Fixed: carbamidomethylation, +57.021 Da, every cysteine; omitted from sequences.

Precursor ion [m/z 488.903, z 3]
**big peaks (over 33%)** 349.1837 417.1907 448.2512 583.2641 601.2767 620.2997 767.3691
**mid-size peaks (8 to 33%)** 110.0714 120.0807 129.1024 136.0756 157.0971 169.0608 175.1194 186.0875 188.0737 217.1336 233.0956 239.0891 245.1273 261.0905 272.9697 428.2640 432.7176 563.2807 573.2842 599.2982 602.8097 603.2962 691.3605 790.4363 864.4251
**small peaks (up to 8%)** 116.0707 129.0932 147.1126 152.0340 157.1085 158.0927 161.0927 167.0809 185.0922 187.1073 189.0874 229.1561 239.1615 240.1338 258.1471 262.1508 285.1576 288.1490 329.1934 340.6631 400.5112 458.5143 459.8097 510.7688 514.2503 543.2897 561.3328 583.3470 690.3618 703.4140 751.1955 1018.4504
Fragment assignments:
m/z 175.12: y1 +R
m/z 262.15: y2 +S
m/z 349.18: y3 +S
m/z 448.25: y4 +V
m/z 563.28: y5 +D
m/z 620.30: y6 +G
m/z 767.37: y7 +F
m/z 864.43: y8 +P
m/z 432.72: y8 2+
m/z 288.15: b2 +RM
m/z 417.19: b3 +E
m/z 514.25: b4 +P
m/z 601.28: b5 +S
m/z 157.11: y1-H2O
m/z 158.09: y1-NH3
m/z 245.13: y2-NH3
m/z 583.26: b5-H2O
m/z 340.66: b6-H2O 2+
m/z 573.28: a5
m/z 157.10: internal PS-CO
m/z 167.08: internal PS-H2O
m/z 185.09: internal PS
m/z 187.11: internal VS
m/z 233.10: internal ME-CO
m/z 261.09: internal ME
m/z 120.08: imm F
Peptide: RMEPSPFGDVSSR
Probability correct: 99%
Theoretical neutral mass: 1463.6827 Da; Matched intensity: 66%; Protein's organism: Homo sapiens; Residues the ladder does not order: R1-M2

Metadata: Material from Homo sapiens was analysed. Fragmentation: HCD.